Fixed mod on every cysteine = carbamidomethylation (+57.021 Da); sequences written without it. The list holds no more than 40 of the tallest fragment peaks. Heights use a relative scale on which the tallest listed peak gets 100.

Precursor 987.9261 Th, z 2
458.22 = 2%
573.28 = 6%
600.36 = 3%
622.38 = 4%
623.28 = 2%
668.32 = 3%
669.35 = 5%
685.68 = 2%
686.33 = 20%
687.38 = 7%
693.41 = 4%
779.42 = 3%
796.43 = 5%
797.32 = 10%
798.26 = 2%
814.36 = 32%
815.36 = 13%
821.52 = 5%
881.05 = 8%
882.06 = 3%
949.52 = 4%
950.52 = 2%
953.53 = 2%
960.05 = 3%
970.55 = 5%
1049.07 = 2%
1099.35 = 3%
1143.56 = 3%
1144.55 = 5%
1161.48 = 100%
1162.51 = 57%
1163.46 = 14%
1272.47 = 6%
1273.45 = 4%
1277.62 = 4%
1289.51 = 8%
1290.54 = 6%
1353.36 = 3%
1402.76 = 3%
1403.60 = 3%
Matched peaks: {"458.22": "b4", "573.28": "b5", "622.38": "y6", "668.32": "b6-H2O", "669.35": "b6-NH3", "686.33": "b6", "687.38": "b6 isotope", "693.41": "y7", "796.43": "b7-H2O", "797.32": "b7-NH3", "798.26": "b7-NH3 isotope", "814.36": "b7", "815.36": "b7 isotope", "821.52": "y8", "881.05": "y16 2+", "949.52": "y9", "950.52": "y9 isotope", "1143.56": "y11-H2O", "1144.55": "y11-NH3", "1161.48": "y11", "1162.51": "y11 isotope", "1289.51": "y12", "1290.54": "y12 isotope", "1402.76": "y13", "1403.60": "y13 isotope"}
Assignment: DVNEDLQPDQQADDSTGK
Confidence: 0.99
Monoisotopic mass: 1973.8450 Da | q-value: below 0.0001 | Precursor neutral mass: 1973.838 Da

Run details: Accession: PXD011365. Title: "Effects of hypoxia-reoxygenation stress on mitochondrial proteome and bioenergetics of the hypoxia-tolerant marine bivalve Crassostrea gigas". The sample under study is from Magallana gigas. Sample details: material: gill mitochondria; extract: phosphoprotein-enriched mitochondrial proteins. Proteins were digested with trypsin. Fragments were measured at unit resolution, so match them within 0.5 m/z.